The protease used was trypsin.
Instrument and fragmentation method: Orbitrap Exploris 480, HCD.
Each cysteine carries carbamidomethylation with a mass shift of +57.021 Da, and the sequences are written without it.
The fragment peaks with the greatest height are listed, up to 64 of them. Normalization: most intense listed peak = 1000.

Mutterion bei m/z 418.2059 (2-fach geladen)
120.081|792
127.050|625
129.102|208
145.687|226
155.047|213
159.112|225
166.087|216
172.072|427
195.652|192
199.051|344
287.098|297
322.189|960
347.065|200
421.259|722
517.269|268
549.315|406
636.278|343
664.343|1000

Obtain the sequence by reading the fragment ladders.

The precursor, m/z 418.2059 with charge state 2+, has neutral mass 834.397 Da.

y series (read from the C-terminus; start 19.018, water plus a proton):
y1 166.087: +147.069 = F
y2 322.189: +156.102 = R
y3 421.259: +99.070 = V
y4 549.315: +128.056 = Q
y5 664.343: +115.028 = D
From the last y ion to the whole peptide (MH+): 171.06 = perhaps G + N (order unknown)

Stepping through the b ions from the N-terminus, beginning from a proton (1.007):
b2 172.072: +171.065 = perhaps G + N (order unknown)
b3 287.098: +115.026 = D

Putting the steps together: (171.065 Da)DQVRF. This is not a full sequence.

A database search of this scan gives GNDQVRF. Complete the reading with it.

The gap of 171.065 is GN, calculated 171.064.
Whole peptide: calculated 834.398 Da, measured 834.397.

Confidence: 0.99
Explained peaks:
- 166.09: y1
- 322.19: y2
- 421.26: y3
- 549.32: y4
- 664.34: y5
- 172.07: b2
- 287.10: b3
- 155.05: b2-NH3
- 120.08: imm(F)